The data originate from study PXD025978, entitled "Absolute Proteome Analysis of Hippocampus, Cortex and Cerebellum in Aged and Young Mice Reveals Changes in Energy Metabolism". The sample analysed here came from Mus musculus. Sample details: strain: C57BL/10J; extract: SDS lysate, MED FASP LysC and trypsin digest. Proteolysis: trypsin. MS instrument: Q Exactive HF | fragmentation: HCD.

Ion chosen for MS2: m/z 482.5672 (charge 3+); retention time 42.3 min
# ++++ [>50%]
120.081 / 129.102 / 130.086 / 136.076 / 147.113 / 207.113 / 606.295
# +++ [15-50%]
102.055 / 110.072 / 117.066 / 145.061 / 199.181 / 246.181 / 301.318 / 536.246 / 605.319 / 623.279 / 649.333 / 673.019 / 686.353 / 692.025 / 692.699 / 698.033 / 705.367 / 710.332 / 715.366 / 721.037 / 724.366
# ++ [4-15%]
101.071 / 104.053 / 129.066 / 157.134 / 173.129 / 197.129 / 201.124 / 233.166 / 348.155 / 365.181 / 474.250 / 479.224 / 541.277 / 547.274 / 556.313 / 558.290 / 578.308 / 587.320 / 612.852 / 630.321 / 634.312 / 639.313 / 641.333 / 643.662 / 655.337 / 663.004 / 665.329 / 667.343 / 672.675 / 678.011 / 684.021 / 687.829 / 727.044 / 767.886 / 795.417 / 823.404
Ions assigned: y(1)+ = 147.113, y(2)+ = 365.181, y(3)+ = 479.224, y(4)+ = 536.246, y(5)+ = 623.279, y(10)++ = 606.295, y(11)++ = 687.829, b(6)+ = 710.332, y(1)-H2O+ = 129.102, y(1)-NH3+ = 130.086, y(2)-NH3+ = 348.155, a(2)+ = 207.113, imm(M) = 104.053, imm(Y) = 136.076
First choice: AYMRTSISGNW(diox)K
ID confidence: 90%
Alternatives: none
PTMs: dioxidation on W11 | Molecular formula: C62H96N18O20S | Theoretical neutral mass: 1444.6769 Da | Precursor mass error: +2.0 ppm | Intensity explained: 38% | Neutral mass: 1444.680 Da | Residues whose order the peaks leave open: M3-S6